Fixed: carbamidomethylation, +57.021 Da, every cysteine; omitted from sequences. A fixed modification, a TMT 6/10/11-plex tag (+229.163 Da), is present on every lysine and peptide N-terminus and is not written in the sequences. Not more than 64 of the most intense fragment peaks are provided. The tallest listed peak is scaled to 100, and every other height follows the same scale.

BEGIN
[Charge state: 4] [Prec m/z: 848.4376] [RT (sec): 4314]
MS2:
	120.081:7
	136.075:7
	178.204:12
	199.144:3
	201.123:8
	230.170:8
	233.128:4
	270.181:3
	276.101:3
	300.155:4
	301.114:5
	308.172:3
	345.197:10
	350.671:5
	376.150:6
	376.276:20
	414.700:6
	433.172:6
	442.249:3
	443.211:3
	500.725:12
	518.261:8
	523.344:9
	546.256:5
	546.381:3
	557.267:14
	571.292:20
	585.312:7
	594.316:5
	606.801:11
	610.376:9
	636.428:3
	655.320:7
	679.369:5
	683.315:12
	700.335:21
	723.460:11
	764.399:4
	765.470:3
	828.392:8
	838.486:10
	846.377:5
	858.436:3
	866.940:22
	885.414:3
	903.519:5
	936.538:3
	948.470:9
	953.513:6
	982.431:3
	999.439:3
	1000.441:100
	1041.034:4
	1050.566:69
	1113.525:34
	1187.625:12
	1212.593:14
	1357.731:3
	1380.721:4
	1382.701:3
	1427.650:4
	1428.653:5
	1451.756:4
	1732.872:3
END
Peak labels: y1 +K at 376.28, y2 +F at 523.34, y3 +S at 610.38, y4 +L at 723.46, y5 +D at 838.49, y6 +D at 953.51, y7 +P at 1050.57, y8 +H at 1187.63, y8++ at 594.32, y10 +GI at 1357.73, y10++ at 679.37, y13 +PYD at 1732.87, y13++ at 866.94, y14++ +Y at 948.47, b1 +D at 345.20, b2 +P at 442.25, b3 +E at 571.29, b4 +E at 700.34, b5 +Q at 828.39, b6 +G at 885.41, b7 +D at 1000.44, b8 +I at 1113.53, b9 +V at 1212.59, b11 +VA at 1382.70, y8-H2O++ at 585.31, b7-H2O at 982.43, internal-VV at 199.14, internal-LS at 201.12, internal-VVA at 270.18, internal-QGD at 301.11, internal-GIH at 308.17, internal-PYD at 376.15, internal-PYDG at 433.17, internal-PYDGI at 546.26, internal-PYDGIH at 683.32, imm. F at 120.08, imm. Y at 136.08, cleaved tag at 230.17
Candidates:
1. DPEEQGDIVVALYPYDGIHPDDLSFK: confident
Mods: only the fixed ones
Elemental formula: C149[13C]8H234N32[15N]2O49
Theoretical neutral mass: 3389.7073 Da
Backbone bonds with an ion: 21 of 25
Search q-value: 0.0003
Protein: Tyrosine-protein kinase Lyn (Lyn, P25911)
Neutral mass: 3389.721 Da

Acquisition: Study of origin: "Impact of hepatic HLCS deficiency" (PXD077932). Biological source: Mus musculus. Cleaved with trypsin. Which instrument and fragmentation? Orbitrap Fusion Lumos and HCD.